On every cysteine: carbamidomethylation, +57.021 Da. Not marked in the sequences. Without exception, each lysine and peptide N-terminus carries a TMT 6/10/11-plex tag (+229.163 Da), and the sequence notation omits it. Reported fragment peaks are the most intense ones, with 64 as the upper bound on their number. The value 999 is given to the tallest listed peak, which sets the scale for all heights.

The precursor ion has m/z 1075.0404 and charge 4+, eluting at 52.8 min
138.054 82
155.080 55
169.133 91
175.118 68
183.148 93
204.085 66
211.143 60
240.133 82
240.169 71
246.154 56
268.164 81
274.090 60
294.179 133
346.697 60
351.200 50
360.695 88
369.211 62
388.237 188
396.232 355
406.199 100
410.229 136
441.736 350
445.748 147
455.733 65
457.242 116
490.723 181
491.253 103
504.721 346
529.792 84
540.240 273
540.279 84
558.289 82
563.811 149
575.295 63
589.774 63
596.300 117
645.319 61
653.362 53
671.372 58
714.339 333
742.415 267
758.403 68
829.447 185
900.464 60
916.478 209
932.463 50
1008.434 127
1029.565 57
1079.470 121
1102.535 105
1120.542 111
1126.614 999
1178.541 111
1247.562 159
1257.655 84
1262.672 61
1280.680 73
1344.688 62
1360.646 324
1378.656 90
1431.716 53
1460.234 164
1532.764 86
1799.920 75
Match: SAPCS[Phospho]PVAVSIPPVYTLSSSTSPGITSSMPLSSPSQALAR (fairly confident, 90%)
Modifications: phosphorylation on S5; Calculated mass: 4296.1262 Da; Precursor mass error: +1.5 ppm; Intensity explained: 58%; Cleavages seen: 18 of 39; Protein match: Forkhead box K1 (foxk1, Q7SYM1); Location: 18-57; Organism: Danio rerio; Observed mass: 4296.132 Da; Residues whose order the peaks leave open: S1-A2, P3-C4, S5-V7, S10-I11, P12-S22, P23-I25, P34-L38
Identified fragments:
155.080: internal-PG
175.118: y1
183.148: internal-IP-CO
211.143: internal-IP
246.154: y2
268.164: internal-PVA
294.179: internal-PPV
369.211: internal-PGIT
388.237: b2
457.242: internal-PPVY
558.289: internal-PPVYT
563.811: y11++
645.319: b4
671.372: internal-PPVYTL
714.339: b5-H3PO4
742.415: y7
829.447: y8
900.464: y18++
916.478: y9
1008.434: b7
1029.565: y10
1079.470: b8
1126.614: y11
1178.541: b9
1247.562: b10-H2O
1257.655: y12
1280.680: b11-H3PO4
1344.688: y13
1360.646: b11-H2O
1378.656: b11
1431.716: y14
1460.234: y29++
1532.764: y15
1799.920: y18

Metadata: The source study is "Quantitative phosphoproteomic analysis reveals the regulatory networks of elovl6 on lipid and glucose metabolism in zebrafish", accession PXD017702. Sample species: Danio rerio. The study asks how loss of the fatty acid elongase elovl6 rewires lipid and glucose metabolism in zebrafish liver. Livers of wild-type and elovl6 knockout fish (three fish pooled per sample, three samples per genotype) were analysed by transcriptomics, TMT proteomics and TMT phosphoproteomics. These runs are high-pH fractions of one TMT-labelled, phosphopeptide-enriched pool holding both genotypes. The sample: material: liver; extract: IMAC phosphopeptide enrichment; tmt mix: wild type and elovl6 knockout livers. Proteins were proteolysed with trypsin. Data were collected with HCD fragmentation on Q Exactive Plus.